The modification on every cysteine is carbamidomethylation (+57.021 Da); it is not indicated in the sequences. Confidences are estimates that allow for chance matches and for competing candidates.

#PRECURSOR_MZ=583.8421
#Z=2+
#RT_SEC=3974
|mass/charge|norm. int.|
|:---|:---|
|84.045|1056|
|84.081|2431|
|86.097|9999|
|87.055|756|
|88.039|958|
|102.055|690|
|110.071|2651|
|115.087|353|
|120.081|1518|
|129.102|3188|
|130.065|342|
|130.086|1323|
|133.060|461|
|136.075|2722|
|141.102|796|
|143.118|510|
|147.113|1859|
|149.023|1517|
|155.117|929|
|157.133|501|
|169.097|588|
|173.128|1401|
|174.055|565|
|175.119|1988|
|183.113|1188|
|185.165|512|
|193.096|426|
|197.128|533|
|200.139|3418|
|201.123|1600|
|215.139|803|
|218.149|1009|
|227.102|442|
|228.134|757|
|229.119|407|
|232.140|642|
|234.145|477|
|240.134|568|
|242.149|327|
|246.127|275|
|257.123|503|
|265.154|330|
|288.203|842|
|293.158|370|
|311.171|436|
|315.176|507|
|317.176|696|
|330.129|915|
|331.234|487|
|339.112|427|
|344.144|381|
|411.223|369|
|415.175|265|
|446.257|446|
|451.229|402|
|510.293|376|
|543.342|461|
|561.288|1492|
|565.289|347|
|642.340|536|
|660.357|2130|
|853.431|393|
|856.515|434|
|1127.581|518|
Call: [Gln->pyro-Glu]-QKAPAIEVISK - probable
Chemical formula: C53H91N13O16; Error: -0.9 ppm; Explained intensity: 35%; Bonds covered: 4 of 10; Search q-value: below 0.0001; Species: Schistosoma mansoni; Order not fixed by the main ion series: Q1-K2, P4-I9
Matched peaks: 84.045 = a1, 84.081 = imm(K-17), 86.097 = imm(L/I), 102.055 = imm(E), 129.102 = y1-18, 130.086 = y1-17, 147.113 = y1, 234.145 = y2, 240.134 = b2, 293.158 = b3-18, 311.171 = b3, 411.223 = internal PAIE, 510.293 = internal PAIEV, 856.515 = y8

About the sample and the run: In terms of species, the sample is from Schistosoma mansoni. Experimental condition: material: male head; time: adult, 45 days after mouse infection; sex: male. Peptides were generated by digestion with trypsin.